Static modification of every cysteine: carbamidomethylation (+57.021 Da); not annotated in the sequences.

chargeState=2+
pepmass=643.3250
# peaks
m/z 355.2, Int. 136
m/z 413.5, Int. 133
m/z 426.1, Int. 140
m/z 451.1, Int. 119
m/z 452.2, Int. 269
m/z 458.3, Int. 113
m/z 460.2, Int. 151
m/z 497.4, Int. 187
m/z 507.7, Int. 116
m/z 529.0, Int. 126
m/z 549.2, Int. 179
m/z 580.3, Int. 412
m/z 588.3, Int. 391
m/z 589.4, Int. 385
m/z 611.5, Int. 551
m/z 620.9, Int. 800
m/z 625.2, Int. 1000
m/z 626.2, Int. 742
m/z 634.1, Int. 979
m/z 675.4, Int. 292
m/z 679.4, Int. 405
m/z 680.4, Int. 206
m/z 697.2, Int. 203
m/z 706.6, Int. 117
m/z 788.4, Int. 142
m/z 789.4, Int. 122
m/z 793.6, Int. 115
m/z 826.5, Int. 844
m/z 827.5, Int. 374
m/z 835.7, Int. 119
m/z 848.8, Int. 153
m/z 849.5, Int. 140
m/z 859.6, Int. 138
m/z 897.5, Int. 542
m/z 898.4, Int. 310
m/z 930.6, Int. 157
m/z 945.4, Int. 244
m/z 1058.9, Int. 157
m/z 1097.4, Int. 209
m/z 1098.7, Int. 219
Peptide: STGE[Methyl]AFVQFASK, probability 90%
Mods: methylation on E4 | Elemental formula: C58H88N14O19 | Monoisotopic mass: 1284.6350 Da | Matched intensity: 40% | Bond coverage: 6 of 11 | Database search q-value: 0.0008 | Observed mass: 1284.635 Da | Order taken from the database: S1-T2, G3-E4, F9-K12
Peak labels: y(4) = 452.2; b(5) = 460.2; y(10)++ = 549.2; y(5) = 580.3; p-H2O++ = 634.1; y(6) = 679.4; y(6) isotope = 680.4; y(7) = 826.5; y(7) isotope = 827.5; y(8) = 897.5; y(8) isotope = 898.4; y(10) = 1097.4

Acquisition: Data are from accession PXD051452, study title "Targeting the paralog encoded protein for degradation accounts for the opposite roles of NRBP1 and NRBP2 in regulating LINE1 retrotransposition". Sample origin: Homo sapiens. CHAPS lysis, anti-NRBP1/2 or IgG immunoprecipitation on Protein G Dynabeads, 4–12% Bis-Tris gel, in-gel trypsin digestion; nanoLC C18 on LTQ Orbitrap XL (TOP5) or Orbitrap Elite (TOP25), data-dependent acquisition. Digestion enzyme: trypsin. Fragment tolerance: 0.5 m/z.